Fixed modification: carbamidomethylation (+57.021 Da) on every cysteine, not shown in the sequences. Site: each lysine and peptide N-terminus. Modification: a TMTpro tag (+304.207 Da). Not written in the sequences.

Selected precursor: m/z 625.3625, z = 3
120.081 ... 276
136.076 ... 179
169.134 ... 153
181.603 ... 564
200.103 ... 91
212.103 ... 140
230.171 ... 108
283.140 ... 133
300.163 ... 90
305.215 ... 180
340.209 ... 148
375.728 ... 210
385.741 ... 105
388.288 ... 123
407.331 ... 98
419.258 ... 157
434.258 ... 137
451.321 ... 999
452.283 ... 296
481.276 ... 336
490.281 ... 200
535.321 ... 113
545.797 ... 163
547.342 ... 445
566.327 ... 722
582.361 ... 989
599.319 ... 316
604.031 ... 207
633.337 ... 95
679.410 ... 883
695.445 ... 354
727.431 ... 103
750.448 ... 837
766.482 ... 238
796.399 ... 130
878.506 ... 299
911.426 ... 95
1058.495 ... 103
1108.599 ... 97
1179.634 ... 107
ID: NFLAQTEALMK [confident, 99%]
Elemental formula: C72[13C]14H142N16[15N]4O23S
Theoretical neutral mass: 1873.0629 Da
Error: +1.5 ppm
Cleavage: one end was not made by the enzyme
Residues the ladder does not order: T6-E7
Peak annotations: y1 = 451.32 | y2 = 582.36 | y3 = 695.45 | y4 = 766.48 | b1 = 419.26 | b2 = 566.33 | b3 = 679.41 | b4 = 750.45 | b5 = 878.51 | b7 = 1108.60 | b8 = 1179.63 | y6-NH3^2+ = 490.28 | internal AQ = 200.10 | F immonium = 120.08 | intact tag = 305.22

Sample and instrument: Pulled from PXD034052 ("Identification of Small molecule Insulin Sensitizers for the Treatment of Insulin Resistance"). organism=Mus musculus. Experimental condition: multiplex: pooled TMTpro-16plex channels of mixed experimental conditions. The digestion used trypsin. MS instrument: Orbitrap Eclipse | fragmentation: HCD.